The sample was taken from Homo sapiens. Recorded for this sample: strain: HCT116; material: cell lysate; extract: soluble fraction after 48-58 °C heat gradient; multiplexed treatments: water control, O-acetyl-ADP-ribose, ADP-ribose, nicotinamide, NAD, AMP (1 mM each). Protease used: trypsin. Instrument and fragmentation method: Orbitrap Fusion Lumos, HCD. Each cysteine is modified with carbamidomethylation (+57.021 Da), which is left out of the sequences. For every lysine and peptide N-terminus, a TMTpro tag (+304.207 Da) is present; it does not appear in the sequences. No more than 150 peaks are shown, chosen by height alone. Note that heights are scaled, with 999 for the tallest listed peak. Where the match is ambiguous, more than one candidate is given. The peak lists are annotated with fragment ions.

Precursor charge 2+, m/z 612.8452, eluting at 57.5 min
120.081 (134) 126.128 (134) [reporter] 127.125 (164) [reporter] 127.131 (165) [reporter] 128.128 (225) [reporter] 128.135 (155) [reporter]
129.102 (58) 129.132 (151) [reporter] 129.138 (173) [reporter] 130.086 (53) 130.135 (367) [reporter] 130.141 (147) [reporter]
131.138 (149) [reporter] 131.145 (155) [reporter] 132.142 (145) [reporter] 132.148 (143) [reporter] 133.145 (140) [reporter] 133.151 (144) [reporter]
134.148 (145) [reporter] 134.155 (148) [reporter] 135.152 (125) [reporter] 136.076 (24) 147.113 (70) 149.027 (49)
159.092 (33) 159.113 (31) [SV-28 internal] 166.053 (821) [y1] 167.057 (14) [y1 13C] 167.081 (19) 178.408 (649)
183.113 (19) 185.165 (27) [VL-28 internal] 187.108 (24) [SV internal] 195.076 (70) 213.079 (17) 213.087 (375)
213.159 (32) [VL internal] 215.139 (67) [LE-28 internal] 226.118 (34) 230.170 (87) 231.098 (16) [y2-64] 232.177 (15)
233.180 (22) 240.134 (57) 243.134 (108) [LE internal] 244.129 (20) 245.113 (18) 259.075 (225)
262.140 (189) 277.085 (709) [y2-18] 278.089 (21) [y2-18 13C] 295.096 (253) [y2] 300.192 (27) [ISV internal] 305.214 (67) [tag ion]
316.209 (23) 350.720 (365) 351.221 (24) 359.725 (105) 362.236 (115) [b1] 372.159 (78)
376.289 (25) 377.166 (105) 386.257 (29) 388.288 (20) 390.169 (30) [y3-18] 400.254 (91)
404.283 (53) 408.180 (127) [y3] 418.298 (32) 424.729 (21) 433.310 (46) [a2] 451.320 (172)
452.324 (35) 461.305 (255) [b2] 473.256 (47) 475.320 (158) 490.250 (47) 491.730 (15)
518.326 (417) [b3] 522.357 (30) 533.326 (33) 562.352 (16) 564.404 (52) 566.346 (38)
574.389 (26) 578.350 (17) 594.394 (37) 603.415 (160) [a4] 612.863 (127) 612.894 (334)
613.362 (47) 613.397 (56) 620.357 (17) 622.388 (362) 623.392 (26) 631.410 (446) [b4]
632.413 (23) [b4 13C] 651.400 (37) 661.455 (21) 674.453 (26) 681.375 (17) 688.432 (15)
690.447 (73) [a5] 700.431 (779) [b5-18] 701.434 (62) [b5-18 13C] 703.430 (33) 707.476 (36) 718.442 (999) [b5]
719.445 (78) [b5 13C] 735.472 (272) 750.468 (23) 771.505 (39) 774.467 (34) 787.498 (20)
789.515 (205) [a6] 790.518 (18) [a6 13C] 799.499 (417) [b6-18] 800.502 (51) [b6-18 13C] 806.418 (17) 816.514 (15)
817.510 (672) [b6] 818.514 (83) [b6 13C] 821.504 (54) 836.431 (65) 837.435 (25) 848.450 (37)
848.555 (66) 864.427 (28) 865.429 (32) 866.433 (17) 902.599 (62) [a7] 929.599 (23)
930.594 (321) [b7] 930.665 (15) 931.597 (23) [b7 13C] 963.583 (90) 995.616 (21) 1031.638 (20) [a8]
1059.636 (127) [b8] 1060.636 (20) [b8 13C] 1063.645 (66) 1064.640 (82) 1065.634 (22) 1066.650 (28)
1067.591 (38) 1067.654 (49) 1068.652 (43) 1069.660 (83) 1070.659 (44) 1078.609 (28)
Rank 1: GVGISVLEM[Oxidation] [99%]
Chemical formula: C47[13C]7H94N10[15N]2O17S
Monoisotopic mass: 1223.6756 Da
Mass error: +0.2 ppm
Cleavages seen: 8 of 8
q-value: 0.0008
Measured neutral mass: 1223.676 Da
Specificity: one end was not made by the enzyme
Residues the ladder does not order: none